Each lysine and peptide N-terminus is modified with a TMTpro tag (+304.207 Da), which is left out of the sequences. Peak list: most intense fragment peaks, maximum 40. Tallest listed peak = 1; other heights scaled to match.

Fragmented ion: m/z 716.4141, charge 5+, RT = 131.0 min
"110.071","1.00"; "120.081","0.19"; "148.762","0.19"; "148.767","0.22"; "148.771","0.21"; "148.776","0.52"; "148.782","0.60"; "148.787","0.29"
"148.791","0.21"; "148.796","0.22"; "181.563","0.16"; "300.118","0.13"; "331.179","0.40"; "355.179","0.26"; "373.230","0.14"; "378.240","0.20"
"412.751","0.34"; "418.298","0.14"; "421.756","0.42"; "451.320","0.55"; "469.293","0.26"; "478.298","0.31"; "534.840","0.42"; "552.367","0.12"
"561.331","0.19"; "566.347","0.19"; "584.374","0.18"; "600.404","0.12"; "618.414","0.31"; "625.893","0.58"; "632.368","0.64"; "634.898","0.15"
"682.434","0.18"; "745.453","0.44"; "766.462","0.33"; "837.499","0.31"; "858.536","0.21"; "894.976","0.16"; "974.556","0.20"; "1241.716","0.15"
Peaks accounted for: 110.071 immonium H; 625.893 b9-H2O++; 451.320 y1; 421.756 b5++; 534.840 b7++; 412.751 b5-H2O++; 766.462 y4; 618.414 b3; 478.298 b6++; 837.499 y5; 469.293 b6-H2O++; 378.240 b4++; 974.556 y6; 566.347 y2; 120.081 immonium F; 584.374 b8++; 682.434 b10-H2O++; 894.976 y14++; 634.898 b9++; 1241.716 y9; 418.298 b1; 300.118 int(PSD); 600.404 b3-H2O
Best hit: LLSHSLLVTLASHLPSDFTPAVHASLDK
Estimated confidence: high
PTMs: only the fixed ones
Formula: C151[13C]14H267N37[15N]4O46
Theoretical neutral mass: 3577.0165 Da
Mass error: +4.9 ppm
Matched intensity: 58%
Precursor neutral mass: 3577.034 Da

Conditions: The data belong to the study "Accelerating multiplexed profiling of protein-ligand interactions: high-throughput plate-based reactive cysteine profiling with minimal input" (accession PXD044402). Sample: Homo sapiens. Recorded for this sample: strain: HEK293T; material: cell lysate; extract: DBIA-labelled cysteine peptides, streptavidin enrichment. The protease used was trypsin. Spectra were recorded on Orbitrap Eclipse using HCD fragmentation.